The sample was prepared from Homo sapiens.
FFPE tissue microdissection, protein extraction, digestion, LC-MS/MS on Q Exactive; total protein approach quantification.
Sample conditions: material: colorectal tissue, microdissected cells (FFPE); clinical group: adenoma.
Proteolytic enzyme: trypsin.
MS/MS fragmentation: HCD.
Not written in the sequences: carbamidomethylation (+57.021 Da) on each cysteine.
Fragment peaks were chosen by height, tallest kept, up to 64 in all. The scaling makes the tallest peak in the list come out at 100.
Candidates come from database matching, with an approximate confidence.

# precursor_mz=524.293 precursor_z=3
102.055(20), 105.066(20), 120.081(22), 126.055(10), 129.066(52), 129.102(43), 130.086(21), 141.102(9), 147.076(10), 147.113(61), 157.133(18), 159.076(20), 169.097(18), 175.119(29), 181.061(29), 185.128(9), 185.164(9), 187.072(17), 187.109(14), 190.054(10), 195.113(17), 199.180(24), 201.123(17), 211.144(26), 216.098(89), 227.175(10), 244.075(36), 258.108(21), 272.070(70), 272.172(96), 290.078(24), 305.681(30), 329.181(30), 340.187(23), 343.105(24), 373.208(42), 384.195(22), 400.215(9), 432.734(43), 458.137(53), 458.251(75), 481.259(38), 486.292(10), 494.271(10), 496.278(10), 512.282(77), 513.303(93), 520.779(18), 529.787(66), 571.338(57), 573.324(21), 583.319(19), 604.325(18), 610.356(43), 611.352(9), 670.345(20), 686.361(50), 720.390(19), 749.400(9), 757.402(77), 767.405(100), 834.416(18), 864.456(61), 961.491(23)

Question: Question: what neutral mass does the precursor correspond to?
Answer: It is 1569.857 Da, since (m/z − 1.00728) × 3 gives that value.

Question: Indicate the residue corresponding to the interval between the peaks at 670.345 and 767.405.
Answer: Gap of 97.060 observed, consistent with residue mass 97.053 for proline (P).

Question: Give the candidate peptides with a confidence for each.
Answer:
#1 SQLLAPPPPSAPPGNK, probability 99%

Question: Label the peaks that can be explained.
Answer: y1-H2O (129.102), y1-NH3 (130.086), y1 (147.113), b2 (216.098), b3 (329.181), y9 2+ (432.734), y10 2+ (481.259), b5-NH3 (496.278), y5 (512.282), b5 (513.303), y11-H2O 2+ (520.779), y11 2+ (529.787), y6 (583.319), b6 (610.356), y7 (670.345), y8-H2O (749.400), y8 (767.405), y9 (864.456)

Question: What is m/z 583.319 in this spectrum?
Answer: m/z 583.319: y6, the last 6 residues (APPGNK), charge 1+.

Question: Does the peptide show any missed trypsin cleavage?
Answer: None.

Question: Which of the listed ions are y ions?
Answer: y1, y5, y6, y7, y8, y9, y10 and y11.

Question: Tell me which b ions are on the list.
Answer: b2, b3, b5 and b6.